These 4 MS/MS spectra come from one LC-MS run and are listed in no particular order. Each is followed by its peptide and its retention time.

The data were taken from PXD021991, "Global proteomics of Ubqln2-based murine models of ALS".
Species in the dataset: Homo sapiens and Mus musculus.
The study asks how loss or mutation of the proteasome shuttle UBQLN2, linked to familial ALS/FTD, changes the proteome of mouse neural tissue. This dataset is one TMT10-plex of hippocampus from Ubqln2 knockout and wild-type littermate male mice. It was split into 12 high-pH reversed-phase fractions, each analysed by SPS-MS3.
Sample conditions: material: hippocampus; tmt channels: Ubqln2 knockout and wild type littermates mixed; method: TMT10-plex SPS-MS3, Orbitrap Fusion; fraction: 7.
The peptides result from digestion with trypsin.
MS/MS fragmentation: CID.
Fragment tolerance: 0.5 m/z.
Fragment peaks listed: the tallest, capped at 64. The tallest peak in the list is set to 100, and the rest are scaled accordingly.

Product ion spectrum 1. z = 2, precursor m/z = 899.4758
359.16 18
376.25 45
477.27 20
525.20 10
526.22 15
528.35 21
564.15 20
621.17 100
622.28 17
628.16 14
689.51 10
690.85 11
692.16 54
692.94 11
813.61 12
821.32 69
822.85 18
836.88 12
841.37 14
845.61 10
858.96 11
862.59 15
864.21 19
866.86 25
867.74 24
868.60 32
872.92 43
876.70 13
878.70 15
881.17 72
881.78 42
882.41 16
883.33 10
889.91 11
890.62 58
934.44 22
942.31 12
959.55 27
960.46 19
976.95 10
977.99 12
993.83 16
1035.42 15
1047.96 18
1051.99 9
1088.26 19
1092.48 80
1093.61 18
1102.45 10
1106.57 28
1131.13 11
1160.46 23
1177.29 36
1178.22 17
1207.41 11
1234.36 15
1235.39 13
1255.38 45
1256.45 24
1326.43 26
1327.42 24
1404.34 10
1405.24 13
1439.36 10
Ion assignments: 376.25 = y1; 477.27 = y2; 564.15 = y3; 621.17 = y4; 692.16 = y5; 821.32 = y6; 934.44 = y7; 1035.42 = y8; 1092.48 = y9; 1255.38 = y10; 628.16 = y10(2+); 1326.43 = y11; 1439.36 = y12; 864.21 = b8; 1177.29 = b11; 1234.36 = b12; 525.20 = b5-18; 1088.26 = b10-18; 1160.46 = b11-17; 1404.34 = b14-18; 359.16 = b3 or y1-17; 890.62 = prec-18(2+); 622.28 = y4 isotope; 1093.61 = y9 isotope; 1178.22 = b11 isotope; 1235.39 = b12 isotope; 1256.45 = y10 isotope; 1327.42 = y11 isotope
Rank 1: QTEIAYGTLEAGSTK[TMT6plex] - 99%
Retention time: 74.0 min

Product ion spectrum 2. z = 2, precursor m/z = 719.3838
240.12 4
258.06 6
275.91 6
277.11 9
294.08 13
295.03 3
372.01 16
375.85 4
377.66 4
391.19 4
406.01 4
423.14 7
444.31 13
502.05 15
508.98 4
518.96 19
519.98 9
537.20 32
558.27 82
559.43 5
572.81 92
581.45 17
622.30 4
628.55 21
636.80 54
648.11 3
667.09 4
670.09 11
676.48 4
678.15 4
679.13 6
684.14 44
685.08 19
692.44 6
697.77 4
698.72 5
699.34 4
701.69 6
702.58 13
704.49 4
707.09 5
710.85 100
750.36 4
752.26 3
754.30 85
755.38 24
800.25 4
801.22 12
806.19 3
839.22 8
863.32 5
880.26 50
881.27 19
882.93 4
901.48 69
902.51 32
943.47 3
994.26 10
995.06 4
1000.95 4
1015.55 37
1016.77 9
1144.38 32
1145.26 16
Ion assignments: 294.08 = y2; 423.14 = y3; 537.20 = y4; 684.14 = y5; 880.26 = y7; 994.26 = y8; 444.31 = b2; 558.27 = b3; 754.30 = b5; 901.48 = b6; 1015.55 = b7; 1144.38 = b8; 277.11 = y2-17; 406.01 = y3-17; 863.32 = y7-17; 559.43 = b3 isotope; 685.08 = y5 isotope; 755.38 = b5 isotope; 881.27 = y7 isotope; 902.51 = b6 isotope; 995.06 = y8 isotope; 1145.26 = b8 isotope
Rank 1: [TMT6plex]-TLNPVFNEQF - 99%
Retention time: 141.6 min

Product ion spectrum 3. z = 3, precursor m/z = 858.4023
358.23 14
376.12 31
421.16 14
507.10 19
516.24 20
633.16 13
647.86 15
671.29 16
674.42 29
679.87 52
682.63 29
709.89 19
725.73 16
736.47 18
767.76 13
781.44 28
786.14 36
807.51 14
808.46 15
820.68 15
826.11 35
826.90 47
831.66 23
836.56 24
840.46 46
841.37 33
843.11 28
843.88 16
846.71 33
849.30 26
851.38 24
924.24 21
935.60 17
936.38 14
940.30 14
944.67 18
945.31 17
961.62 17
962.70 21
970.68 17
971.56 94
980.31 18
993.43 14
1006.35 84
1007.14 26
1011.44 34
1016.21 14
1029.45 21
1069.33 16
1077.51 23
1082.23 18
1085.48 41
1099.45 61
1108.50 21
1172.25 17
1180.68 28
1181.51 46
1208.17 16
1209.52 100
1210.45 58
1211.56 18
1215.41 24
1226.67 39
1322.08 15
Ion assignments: 376.12 = y3; 633.16 = y5; 851.38 = y7; 1226.67 = y10; 682.63 = y11(2+); 940.30 = b9; 674.42 = b13(2+); 935.60 = b17(2+); 1006.35 = b19(2+); 1099.45 = b20(2+); 1181.51 = b21(2+); 1209.52 = b22(2+); 1172.25 = b21-18(2+); 993.43 = b10-18 or y8-18; 1011.44 = y8 or b10
Rank 1: [TMT6plex]-GPNGASAGVAAQHSQC[Carbamidomethyl]FAAWYGH - 99%
Retention time: 89.4 min

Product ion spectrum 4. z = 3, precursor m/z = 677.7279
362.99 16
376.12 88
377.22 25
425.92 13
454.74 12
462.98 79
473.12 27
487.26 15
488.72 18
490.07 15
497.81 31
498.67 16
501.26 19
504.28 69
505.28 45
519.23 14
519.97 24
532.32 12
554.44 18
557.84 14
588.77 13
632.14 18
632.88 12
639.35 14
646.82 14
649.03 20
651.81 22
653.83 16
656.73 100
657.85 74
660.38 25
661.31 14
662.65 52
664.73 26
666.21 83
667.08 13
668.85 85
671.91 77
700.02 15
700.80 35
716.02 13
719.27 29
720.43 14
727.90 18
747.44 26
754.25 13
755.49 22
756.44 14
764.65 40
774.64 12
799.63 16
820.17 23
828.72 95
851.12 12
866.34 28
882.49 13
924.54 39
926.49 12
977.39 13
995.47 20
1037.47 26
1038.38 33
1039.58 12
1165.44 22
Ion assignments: 376.12 = y1; 504.28 = y2; 632.14 = y3; 719.27 = y4; 866.34 = y5; 497.81 = y6(2+); 554.44 = y7(2+); 501.26 = b3; 924.54 = b7; 462.98 = b7(2+); 1037.47 = b8; 519.23 = b8(2+); 656.73 = b10(2+); 700.80 = b11(2+); 764.65 = b12(2+); 828.72 = b13(2+); 977.39 = y6-17; 755.49 = b12-18(2+); 473.12 = a3; 671.91 = prec-18(3+); 377.22 = y1 isotope; 720.43 = y4 isotope
Rank 1: [TMT6plex]-GTLPLNVIQM[Oxidation]SQQK[TMT6plex] - 99%
Retention time: 126.1 min